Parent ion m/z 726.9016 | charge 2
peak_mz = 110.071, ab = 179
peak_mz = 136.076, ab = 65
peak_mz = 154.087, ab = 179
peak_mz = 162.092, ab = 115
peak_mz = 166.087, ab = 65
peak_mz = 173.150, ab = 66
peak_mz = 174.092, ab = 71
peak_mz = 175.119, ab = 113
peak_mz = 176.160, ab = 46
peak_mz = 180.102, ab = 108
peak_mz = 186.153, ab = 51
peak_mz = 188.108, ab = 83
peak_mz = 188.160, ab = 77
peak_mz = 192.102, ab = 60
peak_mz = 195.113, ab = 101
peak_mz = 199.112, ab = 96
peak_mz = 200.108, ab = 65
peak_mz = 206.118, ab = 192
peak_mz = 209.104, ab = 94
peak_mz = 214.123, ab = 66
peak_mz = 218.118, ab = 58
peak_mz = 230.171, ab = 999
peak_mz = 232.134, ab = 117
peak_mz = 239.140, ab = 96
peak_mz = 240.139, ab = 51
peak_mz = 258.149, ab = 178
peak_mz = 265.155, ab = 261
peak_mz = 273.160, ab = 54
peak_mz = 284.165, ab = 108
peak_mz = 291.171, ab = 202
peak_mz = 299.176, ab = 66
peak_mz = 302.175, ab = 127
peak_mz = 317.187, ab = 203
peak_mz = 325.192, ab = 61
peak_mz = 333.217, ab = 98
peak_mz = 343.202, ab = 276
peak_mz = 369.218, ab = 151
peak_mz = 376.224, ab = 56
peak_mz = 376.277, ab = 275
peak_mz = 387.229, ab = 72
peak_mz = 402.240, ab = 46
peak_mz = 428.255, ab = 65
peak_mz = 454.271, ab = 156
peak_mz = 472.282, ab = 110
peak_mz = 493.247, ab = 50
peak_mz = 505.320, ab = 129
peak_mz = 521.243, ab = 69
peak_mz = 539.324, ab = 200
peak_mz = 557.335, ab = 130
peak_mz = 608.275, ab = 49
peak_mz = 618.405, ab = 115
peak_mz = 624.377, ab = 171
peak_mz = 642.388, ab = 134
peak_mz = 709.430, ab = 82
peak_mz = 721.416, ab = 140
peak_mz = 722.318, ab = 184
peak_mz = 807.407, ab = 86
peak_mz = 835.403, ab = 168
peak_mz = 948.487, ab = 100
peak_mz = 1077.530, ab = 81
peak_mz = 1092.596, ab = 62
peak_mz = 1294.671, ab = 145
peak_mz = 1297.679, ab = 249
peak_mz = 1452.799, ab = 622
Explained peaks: cleaved tag = 230.171, a1 = 333.217, y1 = 376.277, a2 = 493.247, y2 = 505.320, b2 = 521.243, b3 = 608.275, y3 = 618.405, b4 = 722.318, a5 = 807.407, b5 = 835.403, b6 = 948.487, b7 = 1077.530, y7 = 1092.596, prec = 1452.799
Suggested sequence: [+229.1629]-MC[+57.0215]SNLLEK[+229.1629]
Estimated confidence: 99%
Elemental formula: C56[13C]8H111N13[15N]2O18S2; Theoretical neutral mass: 1451.7882 Da; Share of listed intensity explained: 35%; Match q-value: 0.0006; Organism: Homo sapiens; Observed mass: 1451.789 Da; Residues the ladder does not order: none

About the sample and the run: The biological material was derived from Homo sapiens. Conditions of this sample: strain: iPSC line with NKX2-1 GFP and SFTPC tdTomato reporters; material: iPSC-derived alveolar epithelial type 2 cells; genotype: doxycycline-inducible KRAS G12D in AAVS1; extract: whole proteome; tmt mix: doxycycline vs vehicle. Digestion was done with trypsin. The experiment used Q Exactive HF-X as its mass spectrometer. Fragment peaks have been charge-reduced to 1+ wherever their charge could be determined.